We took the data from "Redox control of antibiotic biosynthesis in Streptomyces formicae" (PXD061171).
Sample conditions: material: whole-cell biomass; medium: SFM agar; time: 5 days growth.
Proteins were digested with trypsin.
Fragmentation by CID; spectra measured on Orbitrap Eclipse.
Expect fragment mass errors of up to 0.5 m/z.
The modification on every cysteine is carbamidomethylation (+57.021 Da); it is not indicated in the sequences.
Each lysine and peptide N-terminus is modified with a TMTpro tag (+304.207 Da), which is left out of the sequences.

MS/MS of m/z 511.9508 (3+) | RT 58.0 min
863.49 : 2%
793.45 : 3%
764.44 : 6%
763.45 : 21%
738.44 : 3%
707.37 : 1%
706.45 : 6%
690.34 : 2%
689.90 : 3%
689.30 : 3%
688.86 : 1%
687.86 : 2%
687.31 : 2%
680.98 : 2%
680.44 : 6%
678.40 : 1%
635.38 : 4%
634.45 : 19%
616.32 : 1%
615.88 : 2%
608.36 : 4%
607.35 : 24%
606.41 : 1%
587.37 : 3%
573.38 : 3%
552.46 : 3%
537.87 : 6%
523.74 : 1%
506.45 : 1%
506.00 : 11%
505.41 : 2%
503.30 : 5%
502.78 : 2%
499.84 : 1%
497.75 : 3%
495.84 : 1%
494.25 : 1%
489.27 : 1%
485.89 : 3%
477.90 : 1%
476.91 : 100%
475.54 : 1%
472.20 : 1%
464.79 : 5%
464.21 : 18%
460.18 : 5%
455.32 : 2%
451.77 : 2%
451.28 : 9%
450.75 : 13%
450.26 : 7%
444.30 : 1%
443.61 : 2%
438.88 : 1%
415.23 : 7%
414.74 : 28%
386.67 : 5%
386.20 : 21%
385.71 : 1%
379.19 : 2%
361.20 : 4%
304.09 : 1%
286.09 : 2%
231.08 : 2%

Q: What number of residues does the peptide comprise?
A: 11 residues in total.

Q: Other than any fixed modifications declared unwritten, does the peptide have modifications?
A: No, none.

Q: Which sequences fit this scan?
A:
#1 SLEHGVFVGER (99%)

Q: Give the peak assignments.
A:
361.20,y3
386.20,b4++
414.74,b5++
450.75,y8++
464.21,b6++
506.00,prec-H2O+++
537.87,b7++
587.37,b8++
607.35,y5
608.36,y5 isotope
615.88,b9++
634.45,b3
635.38,b3 isotope
680.44,b10++
706.45,y6
707.37,y6 isotope
763.45,y7
764.44,y7 isotope

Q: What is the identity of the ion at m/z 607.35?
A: m/z 607.35: y5, the last 5 residues (FVGER), charge 1+.

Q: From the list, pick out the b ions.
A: b3, b4, b5, b6, b7, b8, b9 and b10.